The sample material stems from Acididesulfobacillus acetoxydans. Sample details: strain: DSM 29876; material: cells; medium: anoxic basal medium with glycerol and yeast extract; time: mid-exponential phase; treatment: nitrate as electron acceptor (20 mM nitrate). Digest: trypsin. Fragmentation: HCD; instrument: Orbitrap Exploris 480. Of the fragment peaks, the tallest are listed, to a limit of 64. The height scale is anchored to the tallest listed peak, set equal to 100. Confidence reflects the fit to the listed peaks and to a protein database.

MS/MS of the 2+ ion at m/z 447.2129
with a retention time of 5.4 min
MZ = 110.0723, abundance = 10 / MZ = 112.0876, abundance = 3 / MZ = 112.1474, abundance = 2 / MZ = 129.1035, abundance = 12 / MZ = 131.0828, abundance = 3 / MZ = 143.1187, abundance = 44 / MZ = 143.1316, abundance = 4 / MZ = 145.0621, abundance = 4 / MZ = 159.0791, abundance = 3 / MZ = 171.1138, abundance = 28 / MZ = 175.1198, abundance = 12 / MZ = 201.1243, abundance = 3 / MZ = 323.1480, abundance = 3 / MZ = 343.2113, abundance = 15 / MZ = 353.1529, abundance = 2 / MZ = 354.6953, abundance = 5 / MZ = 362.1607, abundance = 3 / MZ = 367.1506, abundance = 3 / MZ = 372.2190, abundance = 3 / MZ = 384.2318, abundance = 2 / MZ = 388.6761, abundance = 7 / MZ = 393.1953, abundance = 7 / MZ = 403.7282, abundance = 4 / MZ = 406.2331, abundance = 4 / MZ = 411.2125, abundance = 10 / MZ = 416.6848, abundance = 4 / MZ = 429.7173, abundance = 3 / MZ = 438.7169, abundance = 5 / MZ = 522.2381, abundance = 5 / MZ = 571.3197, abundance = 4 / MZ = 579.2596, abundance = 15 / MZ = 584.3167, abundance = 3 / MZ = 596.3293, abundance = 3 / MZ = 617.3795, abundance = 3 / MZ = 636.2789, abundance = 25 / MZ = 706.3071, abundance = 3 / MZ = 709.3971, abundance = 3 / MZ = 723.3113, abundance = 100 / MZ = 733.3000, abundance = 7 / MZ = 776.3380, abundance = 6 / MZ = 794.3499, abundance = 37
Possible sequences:
* VASGGEMSR, almost certain, 99%
Monoisotopic mass: 892.4073 Da
Precursor mass error: +4.5 ppm
Bonds covered: 7 of 8
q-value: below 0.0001
Taxon: Acididesulfobacillus acetoxydans
Peak labels: 175.1198 = y(1), 393.1953 = y(3), 522.2381 = y(4), 579.2596 = y(5), 636.2789 = y(6), 723.3113 = y(7), 362.1607 = y(7)++, 794.3499 = y(8), 171.1138 = b(2), 353.1529 = y(7)-H2O++, 776.3380 = y(8)-H2O, 388.6761 = y(8)-H2O++, 143.1187 = a(2), 131.0828 = int. AS-CO, 145.0621 = int. SG, 159.0791 = int. AS, 112.0876 = imm(R-NH3)